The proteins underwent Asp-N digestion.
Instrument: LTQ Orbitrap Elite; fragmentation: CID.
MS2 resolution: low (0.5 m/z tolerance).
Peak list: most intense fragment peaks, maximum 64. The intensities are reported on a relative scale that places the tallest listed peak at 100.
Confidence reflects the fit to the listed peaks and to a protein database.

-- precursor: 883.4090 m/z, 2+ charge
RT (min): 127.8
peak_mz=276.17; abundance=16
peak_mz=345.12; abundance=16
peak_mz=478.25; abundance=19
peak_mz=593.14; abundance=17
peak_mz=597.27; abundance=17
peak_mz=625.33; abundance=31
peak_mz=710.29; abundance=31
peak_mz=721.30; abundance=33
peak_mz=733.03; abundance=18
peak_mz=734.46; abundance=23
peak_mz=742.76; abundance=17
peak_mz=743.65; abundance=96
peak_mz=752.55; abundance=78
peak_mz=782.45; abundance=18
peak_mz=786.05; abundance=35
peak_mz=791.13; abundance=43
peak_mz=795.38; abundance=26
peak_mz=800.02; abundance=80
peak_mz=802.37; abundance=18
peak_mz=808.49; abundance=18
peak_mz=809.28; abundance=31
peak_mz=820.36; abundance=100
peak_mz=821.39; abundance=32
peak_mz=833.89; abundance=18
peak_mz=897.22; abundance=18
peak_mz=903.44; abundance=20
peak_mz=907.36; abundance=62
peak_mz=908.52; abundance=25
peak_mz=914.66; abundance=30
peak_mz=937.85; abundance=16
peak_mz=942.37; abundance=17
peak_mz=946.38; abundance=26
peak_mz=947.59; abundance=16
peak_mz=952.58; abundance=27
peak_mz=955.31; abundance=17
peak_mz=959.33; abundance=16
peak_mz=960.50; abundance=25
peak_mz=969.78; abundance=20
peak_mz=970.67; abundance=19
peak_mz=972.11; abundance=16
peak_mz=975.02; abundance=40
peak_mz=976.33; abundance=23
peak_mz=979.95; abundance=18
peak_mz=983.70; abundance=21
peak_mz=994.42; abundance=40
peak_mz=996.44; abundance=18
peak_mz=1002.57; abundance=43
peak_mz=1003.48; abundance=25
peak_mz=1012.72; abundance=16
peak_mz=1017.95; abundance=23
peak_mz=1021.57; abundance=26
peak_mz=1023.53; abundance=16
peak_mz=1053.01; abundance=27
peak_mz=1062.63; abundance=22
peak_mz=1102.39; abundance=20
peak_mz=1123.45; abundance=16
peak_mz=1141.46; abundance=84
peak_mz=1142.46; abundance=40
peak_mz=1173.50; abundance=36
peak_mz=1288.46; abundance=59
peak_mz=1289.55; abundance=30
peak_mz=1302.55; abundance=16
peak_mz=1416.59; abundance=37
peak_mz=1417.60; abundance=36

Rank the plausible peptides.
* DEGYQKVSSFFQSLM 0.99

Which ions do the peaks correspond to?
y4 = 478.25, y5 = 625.33, y8 = 946.38, y10 = 1173.50, y12++ = 733.03, b5 = 593.14, b6 = 721.30, b7 = 820.36, b8 = 907.36, b9 = 994.42, b10 = 1141.46, b11 = 1288.46, b12 = 1416.59, b7-H2O = 802.37, b9-H2O = 976.33, b10-H2O = 1123.45, b13++ or y13-H2O++ = 752.55, b7 13C = 821.39, b8 13C = 908.52, b10 13C = 1142.46, b11 13C = 1289.55, b12 13C = 1417.60

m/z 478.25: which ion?
m/z 478.25 is y4: the last 4 residues (QSLM), charge 1+.